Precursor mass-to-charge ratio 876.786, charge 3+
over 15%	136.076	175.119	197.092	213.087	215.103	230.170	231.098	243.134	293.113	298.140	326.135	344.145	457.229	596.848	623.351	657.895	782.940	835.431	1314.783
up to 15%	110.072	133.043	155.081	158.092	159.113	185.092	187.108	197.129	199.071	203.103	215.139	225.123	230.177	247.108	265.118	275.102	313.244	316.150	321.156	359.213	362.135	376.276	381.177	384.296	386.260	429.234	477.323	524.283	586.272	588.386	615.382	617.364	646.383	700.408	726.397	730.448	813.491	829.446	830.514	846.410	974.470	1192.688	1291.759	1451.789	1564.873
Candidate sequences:
1. (ac)-ATELEYESVLC(cam)VK(tmt)PDVSVYR	99%
PTMs: acetylation on the N-terminus, carbamidomethylation on C11 and a TMT 6/10/11-plex tag on K13; Calculated monoisotopic mass: 2627.3356 Da; Intensity explained: 78%; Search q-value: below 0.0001; Source protein: Adaptin ear-binding coat-associated protein 1 (NECAP1, Q8NC96)
Assignments: 133.043 [immonium C(cam)], 136.076 [immonium Y], 158.092 [y1-NH3], 175.119 [y1], 185.092 [int(PD-CO)], 187.108 [a2], 197.092 [b2-H2O], 203.103 [int(TE-CO)], 213.087 [int(PD)], 215.103 [b2], 215.139 [int(EL-CO)], 225.123 [int(EL-H2O)], 230.170 [intact tag], 231.098 [int(TE)], 243.134 [int(EL)], 265.118 [int(EY-CO)], 275.102 [int(EY-H2O)], 293.113 [int(EY)], 316.150 [a3], 321.156 [y2-NH3], 326.135 [b3-H2O], 344.145 [b3], 429.234 [a4], 457.229 [b4], 524.283 [y4], 586.272 [b5], 596.848 [y8++], 617.364 [int(C(cam)VK(tmt))], 623.351 [y5], 646.383 [y9++], 726.397 [y10++], 730.448 [int(LC(cam)VK(tmt))], 782.940 [y11++], 835.431 [y7], 1192.688 [y8], 1291.759 [y9], 1451.789 [y10], 1564.873 [y11]

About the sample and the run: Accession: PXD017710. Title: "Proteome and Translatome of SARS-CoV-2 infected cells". Sampled organism(s): Homo sapiens. Recorded for this sample: run type: fraction series; material: cells; fraction: 3. Proteins were subjected to digestion with trypsin. The instrument in this experiment was Q Exactive HF; ions were fragmented by HCD.